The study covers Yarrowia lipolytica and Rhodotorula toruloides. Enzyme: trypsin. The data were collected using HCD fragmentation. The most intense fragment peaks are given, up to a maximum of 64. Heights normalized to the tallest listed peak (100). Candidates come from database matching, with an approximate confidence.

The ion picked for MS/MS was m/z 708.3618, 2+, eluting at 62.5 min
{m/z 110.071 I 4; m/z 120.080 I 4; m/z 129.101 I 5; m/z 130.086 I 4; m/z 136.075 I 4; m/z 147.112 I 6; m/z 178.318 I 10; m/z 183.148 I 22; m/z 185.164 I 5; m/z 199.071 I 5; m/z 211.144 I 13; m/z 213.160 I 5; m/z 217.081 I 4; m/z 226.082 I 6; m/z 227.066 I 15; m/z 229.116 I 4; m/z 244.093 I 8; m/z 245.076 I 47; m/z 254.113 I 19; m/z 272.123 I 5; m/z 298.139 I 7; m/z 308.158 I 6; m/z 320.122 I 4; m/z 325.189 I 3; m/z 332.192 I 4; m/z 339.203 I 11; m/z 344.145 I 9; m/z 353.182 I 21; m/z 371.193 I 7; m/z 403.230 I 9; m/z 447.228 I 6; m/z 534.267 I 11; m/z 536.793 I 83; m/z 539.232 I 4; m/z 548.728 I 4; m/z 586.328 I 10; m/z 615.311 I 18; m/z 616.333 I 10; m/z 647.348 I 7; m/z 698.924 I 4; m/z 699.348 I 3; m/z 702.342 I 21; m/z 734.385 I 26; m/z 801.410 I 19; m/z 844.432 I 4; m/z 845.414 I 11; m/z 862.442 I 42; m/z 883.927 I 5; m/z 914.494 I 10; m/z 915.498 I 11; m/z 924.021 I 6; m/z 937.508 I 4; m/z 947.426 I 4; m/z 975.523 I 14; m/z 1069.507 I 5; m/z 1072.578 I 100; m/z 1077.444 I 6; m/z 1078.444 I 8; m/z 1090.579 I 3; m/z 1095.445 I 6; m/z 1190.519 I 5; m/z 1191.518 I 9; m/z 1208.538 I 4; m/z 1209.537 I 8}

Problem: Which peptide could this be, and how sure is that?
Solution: Q(deam)DVPIQSLSGGWK (99%)

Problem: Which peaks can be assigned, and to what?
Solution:
129.101: y1-H2O
130.086: y1-NH3
147.112: y1
183.148: internal-PI-CO
211.144: internal-PI
217.081: a2
227.066: b2-H2O
245.076: b2
339.203: internal-PIQ
344.145: b3
534.267: y5
536.793: y10 2+
586.328: y11 2+
647.348: y6
699.348: parent-H2O 2+
734.385: y7
844.432: y8-H2O
845.414: y8-NH3
862.442: y8
975.523: y9
1072.578: y10

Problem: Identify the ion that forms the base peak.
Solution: Ion y10 is the peak at m/z 1072.578: the last 10 residues (PIQSLSGGWK), charge 1+.

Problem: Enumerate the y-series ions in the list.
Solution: y1, y5, y6, y7, y8, y9, y10 and y11.

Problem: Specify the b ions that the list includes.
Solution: b2 and b3.

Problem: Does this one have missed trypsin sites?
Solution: It has none.